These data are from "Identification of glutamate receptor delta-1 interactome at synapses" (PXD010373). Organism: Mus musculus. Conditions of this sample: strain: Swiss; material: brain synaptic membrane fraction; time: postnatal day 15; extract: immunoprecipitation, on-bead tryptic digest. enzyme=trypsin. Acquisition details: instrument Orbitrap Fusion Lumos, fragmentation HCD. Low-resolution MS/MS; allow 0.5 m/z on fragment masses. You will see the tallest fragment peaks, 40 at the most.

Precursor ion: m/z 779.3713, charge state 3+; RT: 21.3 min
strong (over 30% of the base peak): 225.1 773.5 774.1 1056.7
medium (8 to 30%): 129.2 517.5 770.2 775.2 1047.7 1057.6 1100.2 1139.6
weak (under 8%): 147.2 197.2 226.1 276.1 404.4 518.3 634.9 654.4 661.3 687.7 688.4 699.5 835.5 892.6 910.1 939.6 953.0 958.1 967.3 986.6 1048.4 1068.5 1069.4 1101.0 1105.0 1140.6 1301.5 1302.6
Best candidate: HSPTEDDESAKAEADVHLKEK
P(correct): 99%
Runners-up: none
Modified residues: none
Molecular formula: C97H154N28O39
Theoretical neutral mass: 2335.0928 Da
Share of listed intensity explained: 67%
Bonds covered: 12 of 20
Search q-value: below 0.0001
Observed mass: 2335.092 Da
Order taken from the database: P3-D6, D7-A10, A14-V16
Peak assignments: y19 2+ at 1056.7, precursor-H2O 3+ at 773.5, b2 at 225.1, y20 2+ at 1100.2, y4 at 517.5, y19-H2O 2+ at 1047.7, y10 at 1139.6, y1-H2O at 129.2, b10 at 1069.4, y9 at 1068.5, y3 at 404.4, a2 at 197.2, y5 at 654.4, y15 2+ at 835.5, y2 at 276.1, b13 2+ at 699.5, y10 13C at 1140.6, y4 13C at 518.3, y8 at 939.6, y1 at 147.2